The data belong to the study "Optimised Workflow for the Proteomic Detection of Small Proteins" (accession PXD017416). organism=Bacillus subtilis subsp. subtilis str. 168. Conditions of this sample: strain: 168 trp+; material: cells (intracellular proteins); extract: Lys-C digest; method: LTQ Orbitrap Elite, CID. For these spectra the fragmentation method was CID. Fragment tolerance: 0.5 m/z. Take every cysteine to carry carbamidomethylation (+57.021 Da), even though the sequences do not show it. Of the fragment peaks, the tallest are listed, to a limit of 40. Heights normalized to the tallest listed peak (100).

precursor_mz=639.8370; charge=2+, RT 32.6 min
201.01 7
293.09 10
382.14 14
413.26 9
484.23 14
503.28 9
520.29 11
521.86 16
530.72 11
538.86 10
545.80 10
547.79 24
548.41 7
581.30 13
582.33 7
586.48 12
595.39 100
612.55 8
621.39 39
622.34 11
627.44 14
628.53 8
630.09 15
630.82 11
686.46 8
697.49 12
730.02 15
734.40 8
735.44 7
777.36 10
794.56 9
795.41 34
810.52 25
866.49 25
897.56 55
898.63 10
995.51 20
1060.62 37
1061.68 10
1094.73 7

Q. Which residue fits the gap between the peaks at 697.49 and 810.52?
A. A difference of 113.03 is observed; it matches leucine or isoleucine (L/I), residue mass 113.08.

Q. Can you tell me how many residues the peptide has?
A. 12 amino acid residues.

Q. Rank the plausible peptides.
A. LAVEAGRLSYEA (confidence 0.99)

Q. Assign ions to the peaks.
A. 201.01 y2-H2O; 382.14 y3; 413.26 b4; 484.23 b5; 538.86 y10-H2O^2; 547.79 y10^2; 582.33 y5; 595.39 b11^2; 630.82 precursor-H2O^2; 697.49 b7; 777.36 y7-H2O; 795.41 y7; 810.52 b8; 866.49 y8; 897.56 b9; 898.63 b9+i; 995.51 y9; 1060.62 b10; 1061.68 b10+i; 1094.73 y10

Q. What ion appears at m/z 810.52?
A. The m/z 810.52 peak is b8, meaning the first 8 residues (LAVEAGRL), charge 1+.

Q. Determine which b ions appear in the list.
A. b4, b5, b7, b8, b9, b10 and b11.

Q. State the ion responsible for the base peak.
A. What appears at m/z 595.39 is b11^2, namely the first 11 residues (LAVEAGRLSYE), charge 2+.